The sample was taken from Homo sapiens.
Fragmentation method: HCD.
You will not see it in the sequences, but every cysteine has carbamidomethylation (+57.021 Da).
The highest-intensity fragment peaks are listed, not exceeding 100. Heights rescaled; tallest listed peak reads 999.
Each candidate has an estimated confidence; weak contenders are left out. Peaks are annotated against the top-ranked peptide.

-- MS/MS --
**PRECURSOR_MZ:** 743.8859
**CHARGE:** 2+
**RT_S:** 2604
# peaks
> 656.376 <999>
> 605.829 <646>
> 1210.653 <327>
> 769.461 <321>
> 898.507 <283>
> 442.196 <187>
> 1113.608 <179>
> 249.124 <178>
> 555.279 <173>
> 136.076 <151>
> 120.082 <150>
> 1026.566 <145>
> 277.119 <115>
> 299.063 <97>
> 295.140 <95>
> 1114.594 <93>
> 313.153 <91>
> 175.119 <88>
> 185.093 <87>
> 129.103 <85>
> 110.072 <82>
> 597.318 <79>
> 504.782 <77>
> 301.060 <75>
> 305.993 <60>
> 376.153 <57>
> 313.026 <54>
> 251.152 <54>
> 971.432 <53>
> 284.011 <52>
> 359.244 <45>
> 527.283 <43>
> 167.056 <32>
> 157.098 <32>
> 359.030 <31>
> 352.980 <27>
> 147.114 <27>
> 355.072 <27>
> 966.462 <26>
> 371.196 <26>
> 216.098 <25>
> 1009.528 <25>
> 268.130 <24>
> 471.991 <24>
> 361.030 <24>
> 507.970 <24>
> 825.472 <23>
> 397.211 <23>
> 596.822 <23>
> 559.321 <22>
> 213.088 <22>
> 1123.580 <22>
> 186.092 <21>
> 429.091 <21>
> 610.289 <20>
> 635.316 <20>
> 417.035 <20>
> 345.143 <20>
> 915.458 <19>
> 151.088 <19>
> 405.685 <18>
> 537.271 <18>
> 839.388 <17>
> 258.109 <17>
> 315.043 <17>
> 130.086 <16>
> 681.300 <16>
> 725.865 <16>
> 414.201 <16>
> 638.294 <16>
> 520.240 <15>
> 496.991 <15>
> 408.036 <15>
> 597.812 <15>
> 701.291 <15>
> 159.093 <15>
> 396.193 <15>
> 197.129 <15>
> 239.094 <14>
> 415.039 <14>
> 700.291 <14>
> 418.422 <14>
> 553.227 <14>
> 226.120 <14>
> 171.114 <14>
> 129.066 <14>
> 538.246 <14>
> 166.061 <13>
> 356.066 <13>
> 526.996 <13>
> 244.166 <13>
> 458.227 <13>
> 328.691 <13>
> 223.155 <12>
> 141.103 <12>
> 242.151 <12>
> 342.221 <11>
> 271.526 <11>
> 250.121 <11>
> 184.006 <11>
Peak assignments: 175.119 -> y1, 359.244 -> y3, 559.321 -> y5, 656.376 -> y6, 328.691 -> y6^2+, 769.461 -> y7, 898.507 -> y8, 1026.566 -> y9, 1113.608 -> y10, 1210.653 -> y11, 605.829 -> y11^2+, 277.119 -> b2, 342.221 -> y3-NH3, 1009.528 -> y9-NH3, 504.782 -> y9-H2O^2+, 596.822 -> y11-H2O^2+, 597.318 -> y11-NH3^2+, 700.291 -> b6-H2O, 701.291 -> b6-NH3, 249.124 -> a2, 157.098 -> internal-PS-CO, 185.093 -> internal-PS, 216.098 -> internal-SQ, 258.109 -> internal-QE, 295.140 -> internal-PSQ-H2O, 313.153 -> internal-PSQ, 345.143 -> internal-SQE, 371.196 -> internal-QEL, 442.196 -> internal-EPSQ, 458.227 -> internal-SQEL, 555.279 -> internal-PSQEL, 120.082 -> F immonium
Proposed peptide: FEPSQELPAEALR, 99%
PTMs: none
Chemical formula: C66H103N17O22
Calculated mass: 1485.7464 Da
Mass error: +7.3 ppm
Protein: Glycogenin-2 (GYG2, O15488)